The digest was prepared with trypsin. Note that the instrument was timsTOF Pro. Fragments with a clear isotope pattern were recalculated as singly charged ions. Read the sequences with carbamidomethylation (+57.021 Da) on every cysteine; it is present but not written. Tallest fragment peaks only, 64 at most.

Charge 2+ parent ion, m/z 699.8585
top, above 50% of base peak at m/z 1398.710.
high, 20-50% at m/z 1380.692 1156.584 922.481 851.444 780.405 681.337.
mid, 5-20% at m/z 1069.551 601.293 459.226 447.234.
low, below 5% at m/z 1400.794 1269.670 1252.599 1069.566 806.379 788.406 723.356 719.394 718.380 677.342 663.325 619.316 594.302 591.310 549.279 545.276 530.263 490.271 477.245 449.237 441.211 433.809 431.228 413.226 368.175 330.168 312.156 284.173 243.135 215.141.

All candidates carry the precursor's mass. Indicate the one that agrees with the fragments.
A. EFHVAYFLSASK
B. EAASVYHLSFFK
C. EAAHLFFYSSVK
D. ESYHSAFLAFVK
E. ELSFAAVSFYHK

E; ELSFAAVSFYHK.

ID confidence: 0.99
Ions assigned: a2 = 215.141, b2 = 243.135, y2 = 284.173, b3-H2O = 312.156, b3 = 330.168, y3 = 447.234, b4-H2O = 459.226, b5-H2O = 530.263, y4 = 594.302, b6 = 619.316, y5-H2O = 663.325, y5 = 681.337, b7 = 718.380, y6 = 780.405, y7 = 851.444, y8 = 922.481, y9 = 1069.551, y10 = 1156.584, b11 = 1252.599, y11 = 1269.670, p = 1398.710